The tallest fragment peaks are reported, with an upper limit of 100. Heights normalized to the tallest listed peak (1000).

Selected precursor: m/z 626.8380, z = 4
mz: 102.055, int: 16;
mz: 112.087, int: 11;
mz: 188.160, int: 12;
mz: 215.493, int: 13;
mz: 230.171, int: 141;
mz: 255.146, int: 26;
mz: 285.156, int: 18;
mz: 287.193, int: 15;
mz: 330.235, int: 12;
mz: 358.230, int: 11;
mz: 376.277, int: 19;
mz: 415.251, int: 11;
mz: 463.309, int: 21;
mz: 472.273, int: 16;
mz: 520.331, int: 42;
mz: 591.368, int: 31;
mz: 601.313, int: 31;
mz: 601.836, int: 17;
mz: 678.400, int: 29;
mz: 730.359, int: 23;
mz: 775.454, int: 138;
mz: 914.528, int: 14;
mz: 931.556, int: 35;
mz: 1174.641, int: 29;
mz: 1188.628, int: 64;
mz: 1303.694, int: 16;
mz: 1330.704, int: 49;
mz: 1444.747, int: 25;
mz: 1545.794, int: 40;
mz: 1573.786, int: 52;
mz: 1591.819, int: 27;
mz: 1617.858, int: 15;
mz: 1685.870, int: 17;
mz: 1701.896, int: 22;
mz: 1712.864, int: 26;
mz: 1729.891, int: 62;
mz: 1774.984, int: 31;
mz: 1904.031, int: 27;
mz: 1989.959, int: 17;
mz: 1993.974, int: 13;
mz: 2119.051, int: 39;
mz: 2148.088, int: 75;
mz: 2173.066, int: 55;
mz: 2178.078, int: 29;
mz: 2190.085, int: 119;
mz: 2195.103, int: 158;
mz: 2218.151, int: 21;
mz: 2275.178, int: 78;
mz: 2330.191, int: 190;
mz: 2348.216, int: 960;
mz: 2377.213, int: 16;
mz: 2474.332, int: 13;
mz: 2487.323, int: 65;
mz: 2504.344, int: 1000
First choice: [TMT6plex]-GAGGEENK[TMT6plex]ENERPSAGSK[TMT6plex]
How sure: 0.99
Modifications: a TMT 6/10/11-plex tag on the N-terminus, a TMT 6/10/11-plex tag on K8 and a TMT 6/10/11-plex tag on K18 | Molecular formula: C95[13C]12H177N28[15N]3O37 | Calculated monoisotopic mass: 2503.3235 Da | Precursor error: -0.3 ppm | Matched intensity: 50% | Bonds covered: 16 of 17 | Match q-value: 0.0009 | Measured neutral mass: 2503.323 Da | Residues the ladder does not order: N7-K8
Ions assigned: y1 376.277, y2 463.309, y3 520.331, y4 591.368, y5 678.400, y6 775.454, y7 931.556, y9 1174.641, y10 1303.694, y12 1774.984, y13 1904.031, y17 2218.151, b1 287.193, b2 358.230, b3 415.251, b4 472.273, b5 601.313, b6 730.359, b9 1330.704, b10 1444.747, b11 1573.786, b12 1729.891, y7-NH3 914.528, b12-NH3 1712.864, a2 330.235, a11 1545.794, a12 1701.896, parent 2504.344, E immonium 102.055, R-NH3 immonium 112.087, whole tag 230.171

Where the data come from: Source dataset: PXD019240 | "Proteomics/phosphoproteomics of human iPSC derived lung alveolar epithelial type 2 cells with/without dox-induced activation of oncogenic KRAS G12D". Organism: Homo sapiens. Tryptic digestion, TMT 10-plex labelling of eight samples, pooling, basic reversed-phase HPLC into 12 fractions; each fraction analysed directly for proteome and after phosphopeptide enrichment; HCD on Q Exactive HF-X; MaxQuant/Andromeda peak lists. Recorded for this sample: strain: iPSC line with NKX2-1 GFP and SFTPC tdTomato reporters; material: iPSC-derived alveolar epithelial type 2 cells; genotype: doxycycline-inducible KRAS G12D in AAVS1; extract: whole proteome; tmt mix: doxycycline vs vehicle. The protease here was trypsin. MS/MS acquired on Q Exactive HF-X. Processing: isotope clusters collapsed and converted to charge 1; other peaks left as measured.